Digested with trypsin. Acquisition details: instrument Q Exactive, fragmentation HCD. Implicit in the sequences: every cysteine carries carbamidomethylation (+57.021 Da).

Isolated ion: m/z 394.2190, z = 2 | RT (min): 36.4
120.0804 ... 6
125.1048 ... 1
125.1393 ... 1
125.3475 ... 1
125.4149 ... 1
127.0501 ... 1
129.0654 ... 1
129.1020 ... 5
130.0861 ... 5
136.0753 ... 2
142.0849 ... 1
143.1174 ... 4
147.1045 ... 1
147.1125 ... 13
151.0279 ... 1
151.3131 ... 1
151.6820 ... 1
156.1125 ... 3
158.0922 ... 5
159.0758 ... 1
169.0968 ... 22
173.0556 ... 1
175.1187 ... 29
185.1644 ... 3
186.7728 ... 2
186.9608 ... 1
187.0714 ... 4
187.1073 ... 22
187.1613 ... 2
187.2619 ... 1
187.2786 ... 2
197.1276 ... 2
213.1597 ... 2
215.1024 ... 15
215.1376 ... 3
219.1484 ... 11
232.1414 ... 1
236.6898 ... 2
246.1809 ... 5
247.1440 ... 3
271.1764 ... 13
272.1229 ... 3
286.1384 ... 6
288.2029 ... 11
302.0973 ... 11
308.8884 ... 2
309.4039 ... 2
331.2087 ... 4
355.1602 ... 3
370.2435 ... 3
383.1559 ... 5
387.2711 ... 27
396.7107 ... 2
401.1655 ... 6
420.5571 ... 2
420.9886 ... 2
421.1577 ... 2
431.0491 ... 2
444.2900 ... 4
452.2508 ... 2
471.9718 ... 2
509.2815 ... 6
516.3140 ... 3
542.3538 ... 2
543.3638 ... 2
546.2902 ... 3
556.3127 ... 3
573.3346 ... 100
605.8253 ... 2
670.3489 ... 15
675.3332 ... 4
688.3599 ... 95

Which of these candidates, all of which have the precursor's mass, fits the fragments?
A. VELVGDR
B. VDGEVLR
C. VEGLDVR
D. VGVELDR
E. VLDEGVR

Result: B, VDGEVLR. Series b and y, matched ions: 2 for A, 9 for B, 3 for C, 2 for D and 4 for E.

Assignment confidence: 99%
Peak assignments: y(1)-17 158.0922 | internal-GE-28 159.0758 | internal-DG 173.0556 | y(1) 175.1187 | internal-VL-28 185.1644 | internal-GE 187.0714 | a(2) 187.1073 | internal-VL 213.1597 | b(2) 215.1024 | y(2)-17 271.1764 | b(3) 272.1229 | internal-GEV 286.1384 | y(2) 288.2029 | internal-DGE 302.0973 | y(3)-17 370.2435 | b(4)-18 383.1559 | y(3) 387.2711 | b(4) 401.1655 | y(4) 516.3140 | y(5)-17 556.3127 | y(5) 573.3346 | y(6)-18 670.3489 | y(6) 688.3599